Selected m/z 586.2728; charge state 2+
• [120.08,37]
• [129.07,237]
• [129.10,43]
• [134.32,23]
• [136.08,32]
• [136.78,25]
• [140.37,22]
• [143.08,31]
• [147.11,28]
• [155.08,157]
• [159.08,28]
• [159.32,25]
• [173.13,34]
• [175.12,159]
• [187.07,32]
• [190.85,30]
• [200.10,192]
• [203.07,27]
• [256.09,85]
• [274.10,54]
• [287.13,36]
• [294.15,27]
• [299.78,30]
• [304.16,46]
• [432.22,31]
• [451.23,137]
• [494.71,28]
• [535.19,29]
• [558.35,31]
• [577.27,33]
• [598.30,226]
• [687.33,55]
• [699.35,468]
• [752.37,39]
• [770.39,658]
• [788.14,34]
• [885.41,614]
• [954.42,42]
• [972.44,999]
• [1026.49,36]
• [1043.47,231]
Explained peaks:
175.12 → y1
304.16 → y2
451.23 → y3
598.30 → y4
699.35 → y5
770.39 → y6
885.41 → y7
972.44 → y8
1043.47 → y9
129.07 → b2
200.10 → b3
287.13 → b4
752.37 → y6-H2O
954.42 → y8-H2O
577.27 → parent-H2O^2
143.08 → AA internal
159.08 → AS internal
187.07 → DA internal
203.07 → SD internal
256.09 → ASD-H2O internal
274.10 → ASD internal
120.08 → imm. F
Match: GAASDATFFER, probability 99%
PTMs: none | Elemental formula: C51H74N14O18 | Theoretical neutral mass: 1170.5306 Da | Matched intensity: 86% | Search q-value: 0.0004 | Species: Trichoplusia ni | Order not shown by the fragments: G1-A2

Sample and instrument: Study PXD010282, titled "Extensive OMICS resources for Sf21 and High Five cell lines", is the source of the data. The study covers Spodoptera frugiperda and Trichoplusia ni. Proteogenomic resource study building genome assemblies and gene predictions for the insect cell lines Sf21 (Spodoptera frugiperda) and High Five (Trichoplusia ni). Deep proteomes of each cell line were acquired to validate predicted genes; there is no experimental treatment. Recorded for this sample: strain: High Five; material: cells; extract: tryptic peptides, high pH reversed-phase prefractionated; method: MaxQuant Andromeda peak list, HCD FTMS. Protease for the digest: trypsin. Where isotope peaks gave a fragment's charge, it was converted to its singly charged m/z.